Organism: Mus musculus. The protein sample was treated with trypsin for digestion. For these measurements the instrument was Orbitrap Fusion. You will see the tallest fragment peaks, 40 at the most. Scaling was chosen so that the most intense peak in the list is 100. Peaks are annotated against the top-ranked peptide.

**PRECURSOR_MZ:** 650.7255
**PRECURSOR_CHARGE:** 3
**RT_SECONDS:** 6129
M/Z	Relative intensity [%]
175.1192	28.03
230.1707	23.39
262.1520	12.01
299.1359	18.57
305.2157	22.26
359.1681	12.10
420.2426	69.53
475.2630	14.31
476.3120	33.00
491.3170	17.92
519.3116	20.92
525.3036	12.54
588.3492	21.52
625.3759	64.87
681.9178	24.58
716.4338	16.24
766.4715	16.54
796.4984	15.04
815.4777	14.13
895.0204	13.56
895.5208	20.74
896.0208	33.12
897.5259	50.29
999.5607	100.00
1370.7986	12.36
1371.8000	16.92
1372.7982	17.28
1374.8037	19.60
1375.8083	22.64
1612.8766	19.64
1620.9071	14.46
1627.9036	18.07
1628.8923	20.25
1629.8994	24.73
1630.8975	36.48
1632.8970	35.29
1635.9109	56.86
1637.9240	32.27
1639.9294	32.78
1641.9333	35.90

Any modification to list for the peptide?
Yes, it bears a TMTpro tag on the N-terminus and a TMTpro tag on K3.

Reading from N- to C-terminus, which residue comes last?
Arginine (R)

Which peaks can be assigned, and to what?
175.12,y1 +R
262.15,y2 +S
475.26,y4 +VN
588.35,y5 +L
815.48,y7 +NI
999.56,y9 +PS
716.43,y10(2+) +K[TMTpro]
420.24,b1 +[TMTpro]-D
519.31,b2 +V
476.31,b3(2+) +K[TMTpro]
625.38,b6(2+) +PSN
681.92,b7(2+) +I
359.17,y3-17
491.32,a2
299.14,int(PSN)
525.30,int(PSNIL)
305.22,cleaved tag

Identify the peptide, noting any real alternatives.
[TMTpro]-DVK[TMTpro]PSNILVNSR, 99%

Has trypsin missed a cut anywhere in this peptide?
Count: 0.

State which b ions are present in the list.
b1, b2, b3, b6 and b7.

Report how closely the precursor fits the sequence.
The theoretical value, m/z 650.7258, yields a relative error of -0.4 ppm.

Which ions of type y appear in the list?
y1, y2, y4, y5, y7, y9 and y10.